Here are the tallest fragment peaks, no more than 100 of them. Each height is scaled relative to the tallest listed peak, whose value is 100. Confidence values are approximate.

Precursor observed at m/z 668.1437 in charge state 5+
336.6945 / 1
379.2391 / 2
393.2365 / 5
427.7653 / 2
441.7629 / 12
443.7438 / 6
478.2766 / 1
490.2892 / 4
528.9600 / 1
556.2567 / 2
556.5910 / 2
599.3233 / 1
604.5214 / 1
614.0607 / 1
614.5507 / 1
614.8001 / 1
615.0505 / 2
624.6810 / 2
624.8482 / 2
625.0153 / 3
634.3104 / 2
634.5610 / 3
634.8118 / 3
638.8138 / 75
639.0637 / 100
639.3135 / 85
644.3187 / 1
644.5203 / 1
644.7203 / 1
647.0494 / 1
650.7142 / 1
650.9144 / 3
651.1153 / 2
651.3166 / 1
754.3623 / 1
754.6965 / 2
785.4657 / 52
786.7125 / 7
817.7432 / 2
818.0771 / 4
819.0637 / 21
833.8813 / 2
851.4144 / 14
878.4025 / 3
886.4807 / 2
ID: VIHQPPLPPPPPPYNHPHQFC[Carbamidomethyl]PPGSM[Oxidation]LLR
Confidence: 90%
Chemical formula: C155H230N42O37S2; Calculated mass: 3335.6848 Da; Explained intensity: 30%; Bond coverage: 7 of 28; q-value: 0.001; Protein: IQ motif and SEC7 domain-containing protein 3 (Iqsec3, Q3TES0); Residues: 1156-1184; Organism: Mus musculus
Peak identities:
- 336.6945: b6++
- 393.2365: b7++
- 441.7629: b8++
- 443.7438: y8++
- 478.2766: b4+
- 490.2892: b9++
- 754.3623: y19+++
- 754.6965: y19+++ isotope
- 785.4657: b7+
- 786.7125: y20+++
- 817.7432: b21+++
- 818.0771: b21+++ isotope
- 819.0637: y21+++
- 851.4144: y22+++
- 886.4807: y8+

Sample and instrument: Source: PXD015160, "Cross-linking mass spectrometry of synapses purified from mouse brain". The sample was taken from Mus musculus. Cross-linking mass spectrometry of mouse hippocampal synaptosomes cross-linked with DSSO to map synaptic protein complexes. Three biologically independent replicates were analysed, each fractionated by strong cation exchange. Recorded for this sample: material: hippocampal synaptosomes; treatment: DSSO cross-linking. Proteins were proteolysed with trypsin. Setup: LTQ Orbitrap, CID.